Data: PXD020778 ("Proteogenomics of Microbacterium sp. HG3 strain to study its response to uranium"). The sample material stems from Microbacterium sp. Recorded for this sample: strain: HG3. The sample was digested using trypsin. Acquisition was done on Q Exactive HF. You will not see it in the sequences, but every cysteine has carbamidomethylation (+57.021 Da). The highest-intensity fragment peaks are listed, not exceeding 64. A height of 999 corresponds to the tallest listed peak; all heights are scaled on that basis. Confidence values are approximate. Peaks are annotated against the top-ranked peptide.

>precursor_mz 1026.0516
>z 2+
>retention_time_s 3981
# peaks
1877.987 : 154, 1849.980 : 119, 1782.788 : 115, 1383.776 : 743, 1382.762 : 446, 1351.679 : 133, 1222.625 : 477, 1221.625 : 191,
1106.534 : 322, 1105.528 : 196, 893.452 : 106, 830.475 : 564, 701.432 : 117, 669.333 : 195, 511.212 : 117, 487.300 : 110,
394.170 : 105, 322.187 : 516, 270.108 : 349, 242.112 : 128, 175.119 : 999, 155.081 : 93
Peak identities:
175.119	y1 +R
487.300	y4 +AQL
701.432	y6 +LT
830.475	y7 +E
1382.762	y13
669.333	b5
1221.625	b11
394.170	b3-H2O
1383.776	y13 13C
Suggested sequence: FTYTRPIVAGDELTAQLR, probable
PTMs: none
Chemical formula: C92H147N25O28
Mass error: +1.9 ppm
Bonds covered: 5 of 17
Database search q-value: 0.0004
Protein: UPF0336 protein PWF71_13570 (PWF71_13570, A0AAJ5SML1)
Order taken from the database: F1-R5, P6-D11, L13-T14, A15-L17